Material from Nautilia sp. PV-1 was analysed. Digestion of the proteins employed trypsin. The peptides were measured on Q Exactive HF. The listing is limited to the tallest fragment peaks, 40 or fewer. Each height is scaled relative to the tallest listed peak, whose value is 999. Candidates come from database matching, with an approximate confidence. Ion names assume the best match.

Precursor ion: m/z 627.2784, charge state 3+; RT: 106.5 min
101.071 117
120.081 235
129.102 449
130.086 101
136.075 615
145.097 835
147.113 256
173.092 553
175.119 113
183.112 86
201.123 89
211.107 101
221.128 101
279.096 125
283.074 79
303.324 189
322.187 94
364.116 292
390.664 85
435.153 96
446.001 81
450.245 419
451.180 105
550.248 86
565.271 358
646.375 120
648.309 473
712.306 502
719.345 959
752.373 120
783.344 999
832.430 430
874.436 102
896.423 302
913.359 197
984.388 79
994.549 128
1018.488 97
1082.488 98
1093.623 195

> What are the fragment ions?
175.119 is y1+; 322.187 is y2+; 450.245 is y3+; 565.271 is y4+; 712.306 is y5+; 783.344 is y6+; 896.423 is y7+; 1082.488 is y9+; 173.092 is b2+; 451.180 is b4+; 550.248 is b5+; 913.359 is b8+; 984.388 is b9+; 648.309 is y5-CH4SO+; 719.345 is y6-CH4SO+; 832.430 is y7-CH4SO+; 1018.488 is y9-CH4SO+; 145.097 is a2+; 183.112 is int(VT-H2O); 201.123 is int(VT); 279.096 is int(YD); 364.116 is int(TM[Oxidation]D); 435.153 is int(TM[Oxidation]DA); 101.071 is Q immonium; 120.081 is F immonium; 136.075 is Y immonium

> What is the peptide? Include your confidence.
1. TAYDVTM[Oxidation]DALAM[Oxidation]DQFR (firm, 99%)

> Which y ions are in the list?
y1, y2, y3, y4, y5, y6, y7 and y9.

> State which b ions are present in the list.
b2, b4, b5, b8 and b9.

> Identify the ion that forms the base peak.
m/z 783.344 corresponds to y6+, i.e. the last 6 residues (AMDQFR), charge 1+.